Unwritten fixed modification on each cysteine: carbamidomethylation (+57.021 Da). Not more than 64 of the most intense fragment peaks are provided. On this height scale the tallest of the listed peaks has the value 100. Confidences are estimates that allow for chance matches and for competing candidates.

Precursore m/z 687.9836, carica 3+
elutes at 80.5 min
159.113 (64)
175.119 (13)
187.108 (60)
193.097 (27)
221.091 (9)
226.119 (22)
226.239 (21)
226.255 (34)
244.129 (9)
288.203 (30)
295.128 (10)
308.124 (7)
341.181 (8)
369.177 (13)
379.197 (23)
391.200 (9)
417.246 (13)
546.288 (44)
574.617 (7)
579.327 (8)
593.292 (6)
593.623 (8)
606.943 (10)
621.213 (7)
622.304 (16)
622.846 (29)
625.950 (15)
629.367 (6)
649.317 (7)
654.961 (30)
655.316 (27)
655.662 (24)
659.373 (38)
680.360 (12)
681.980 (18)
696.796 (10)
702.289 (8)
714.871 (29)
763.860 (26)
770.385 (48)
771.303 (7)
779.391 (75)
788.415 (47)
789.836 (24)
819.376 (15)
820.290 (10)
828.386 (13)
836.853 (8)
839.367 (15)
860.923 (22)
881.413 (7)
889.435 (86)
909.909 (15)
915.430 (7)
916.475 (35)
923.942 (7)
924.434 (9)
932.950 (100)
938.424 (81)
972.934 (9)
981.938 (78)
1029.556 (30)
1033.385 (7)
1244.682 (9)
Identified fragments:
y1 175.119
y2 288.203
y3 417.246
y4 546.288
y5 659.373
y6 788.415
y7 916.475
y8 1029.556
y9²⁺ 579.327
y10 1244.682
y10²⁺ 622.846
y11²⁺ 680.360
y12²⁺ 763.860
y13²⁺ 828.386
y14²⁺ 909.909
y14³⁺ 606.943
y15²⁺ 938.424
y15³⁺ 625.950
y16²⁺ 981.938
y16³⁺ 654.961
b2 187.108
b3 244.129
b9 1033.385
b12²⁺ 702.289
y12-H3PO4²⁺ 714.871
y13-H3PO4²⁺ 779.391
y13-H2O²⁺ 819.376
y14-H3PO4²⁺ 860.923
y15-H3PO4²⁺ 889.435
y16-H3PO4²⁺ 932.950
y16-H2O²⁺ 972.934
b3-H2O 226.119
a2 159.113
p-H2O³⁺ 681.980
int GY-CO 193.097
int GY 221.091
int SGY 308.124
Suggested sequence: VSGYES(+79.97)DSKLQEIEELR
Chance of being right: 99%
Calculated monoisotopic mass: 2060.9303 Da | Precursor error: -0.7 ppm | Matched intensity: 75% | Bonds covered: 16 of 16 | Stretches of unproven order: none

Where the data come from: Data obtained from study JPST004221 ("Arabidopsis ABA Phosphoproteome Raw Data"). Species: Arabidopsis thaliana. For digestion, trypsin was used. Data were collected with HCD fragmentation on Q Exactive.